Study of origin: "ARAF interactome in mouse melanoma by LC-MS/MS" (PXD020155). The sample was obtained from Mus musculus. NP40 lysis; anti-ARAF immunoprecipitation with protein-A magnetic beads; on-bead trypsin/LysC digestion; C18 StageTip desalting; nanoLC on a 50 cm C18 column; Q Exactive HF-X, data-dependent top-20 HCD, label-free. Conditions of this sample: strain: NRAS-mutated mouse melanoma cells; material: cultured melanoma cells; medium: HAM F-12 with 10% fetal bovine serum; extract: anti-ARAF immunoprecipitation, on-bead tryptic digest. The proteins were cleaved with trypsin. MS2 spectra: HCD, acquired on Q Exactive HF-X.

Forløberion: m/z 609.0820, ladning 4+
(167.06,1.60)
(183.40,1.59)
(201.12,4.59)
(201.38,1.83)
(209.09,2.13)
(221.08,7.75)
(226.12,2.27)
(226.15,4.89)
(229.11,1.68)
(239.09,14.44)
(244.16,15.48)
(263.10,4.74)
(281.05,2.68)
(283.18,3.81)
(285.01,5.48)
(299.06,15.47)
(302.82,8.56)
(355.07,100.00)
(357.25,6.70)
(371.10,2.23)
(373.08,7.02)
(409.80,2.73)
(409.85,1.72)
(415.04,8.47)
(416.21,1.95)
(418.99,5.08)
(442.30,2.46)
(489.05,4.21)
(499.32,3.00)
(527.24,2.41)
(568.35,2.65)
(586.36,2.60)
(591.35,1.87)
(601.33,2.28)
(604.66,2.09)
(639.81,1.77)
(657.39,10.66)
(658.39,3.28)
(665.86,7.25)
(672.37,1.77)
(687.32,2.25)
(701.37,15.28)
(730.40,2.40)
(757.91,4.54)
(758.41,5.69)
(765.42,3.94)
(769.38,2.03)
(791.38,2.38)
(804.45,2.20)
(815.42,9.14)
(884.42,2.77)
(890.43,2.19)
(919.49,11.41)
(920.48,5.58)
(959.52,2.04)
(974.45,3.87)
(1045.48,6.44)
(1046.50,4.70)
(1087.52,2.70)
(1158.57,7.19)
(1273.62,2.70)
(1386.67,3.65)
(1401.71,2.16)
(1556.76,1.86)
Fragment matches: 244.16 y2 +PK | 357.25 y3 +L | 959.52 y8 | 601.33 y10 2+ +EL | 665.86 y11 2+ +E | 701.37 y12 2+ +A | 757.91 y13 2+ +I | 815.42 y14 2+ +D | 499.32 b5 | 586.36 b6 +S | 657.39 b7 +A | 804.45 b8 +F | 919.49 b9 +D | 226.15 y2-H2O | 568.35 b6-H2O | 758.41 y13 2+ iso1
Proposed sequence: KLSGLSAFDIAEELVRTMDLPK (almost certain, 99%)
Theoretical neutral mass: 2432.2985 Da
Precursor mass error: +0.2 ppm
Matched intensity: 27%
Backbone bonds with an ion: 11 of 21
From protein: Methyl-CpG-binding domain protein 3 (Mbd3, Q9Z2D8)
Residues: 142-163
Organism: Mus musculus
Order taken from the database: K1-L5, E13-L14, V15-D19, P21-K22